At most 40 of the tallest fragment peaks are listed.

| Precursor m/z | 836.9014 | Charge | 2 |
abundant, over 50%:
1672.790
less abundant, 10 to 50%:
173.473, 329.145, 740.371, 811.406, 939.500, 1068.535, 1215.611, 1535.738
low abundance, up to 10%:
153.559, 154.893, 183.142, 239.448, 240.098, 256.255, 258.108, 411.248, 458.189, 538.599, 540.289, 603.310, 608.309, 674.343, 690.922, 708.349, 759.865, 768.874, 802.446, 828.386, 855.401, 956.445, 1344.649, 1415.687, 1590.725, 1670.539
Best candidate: [Acetyl]-SQAEFEKAAEEVRH [very high, 99%]
PTMs: acetylation on the N-terminus; Molecular formula: C71H109N21O26; Mass error: +1.8 ppm; Intensity explained: 74%; Bond coverage: 9 of 13; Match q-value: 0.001; Protein match: Acyl-CoA-binding protein (DBI, P07108); Position in protein: 2-15; Precursor neutral mass: 1671.788 Da
Labelled peaks: 1672.790 is parent, 811.406 is y7, 939.500 is y8, 1215.611 is y10, 740.371 is y6, 329.145 is b3, 1068.535 is y9, 1344.649 is y11, 458.189 is b4, 258.108 is b2, 240.098 is b2-18, 411.248 is y3, 1415.687 is y12, 828.386 is parent-17^2, 540.289 is y4, 608.309 is y10^2, 708.349 is y12^2

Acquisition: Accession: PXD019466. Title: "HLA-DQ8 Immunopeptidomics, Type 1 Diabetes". The analysed material came from Homo sapiens. No protease step here; the peptides were measured undigested. Measured on Orbitrap Fusion.